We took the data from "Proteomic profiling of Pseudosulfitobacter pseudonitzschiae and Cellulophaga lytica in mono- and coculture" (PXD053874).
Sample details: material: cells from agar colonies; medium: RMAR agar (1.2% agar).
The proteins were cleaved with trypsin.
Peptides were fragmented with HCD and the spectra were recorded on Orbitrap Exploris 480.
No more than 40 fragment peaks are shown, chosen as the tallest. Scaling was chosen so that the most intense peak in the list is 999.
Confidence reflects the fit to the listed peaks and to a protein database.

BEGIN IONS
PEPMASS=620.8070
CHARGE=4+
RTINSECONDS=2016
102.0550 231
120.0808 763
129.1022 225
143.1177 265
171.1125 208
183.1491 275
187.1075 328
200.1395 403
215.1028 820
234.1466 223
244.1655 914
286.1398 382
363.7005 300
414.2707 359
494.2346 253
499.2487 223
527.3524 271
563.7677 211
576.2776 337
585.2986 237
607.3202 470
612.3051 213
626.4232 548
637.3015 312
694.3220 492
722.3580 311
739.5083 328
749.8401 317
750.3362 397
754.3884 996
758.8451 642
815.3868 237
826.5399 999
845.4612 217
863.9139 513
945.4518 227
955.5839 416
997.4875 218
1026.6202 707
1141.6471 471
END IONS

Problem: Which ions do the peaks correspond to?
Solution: imm E 102.0550 | imm F 120.0808 | y1-H2O 129.1022 | int VS 187.1075 | a2 200.1395 | y2 234.1466 | b4 494.2346 | y8²⁺ 499.2487 | y9²⁺ 563.7677 | y14³⁺ 576.2776 | y5 585.2986 | b5 607.3202 | y10²⁺ 637.3015 | y11²⁺ 694.3220 | y6 722.3580 | y12-H2O²⁺ 749.8401 | y12-NH3²⁺ 750.3362 | b6 754.3884 | y12²⁺ 758.8451 | y13²⁺ 815.3868 | y14²⁺ 863.9139 | y8 997.4875

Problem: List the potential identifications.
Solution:
1. NIEHLFPLENFEFQHHDVSK: 99%
Likely co-fragmented peptide: VDAESIVIGIPK (2+), giving b2 215.1028 | y2 244.1655 | b3 286.1398 | y4 414.2707 | y5 527.3524 | y6 626.4232 | y7 739.5083 | y8 826.5399 | y9 955.5839 | y10 1026.6202 | y11 1141.6471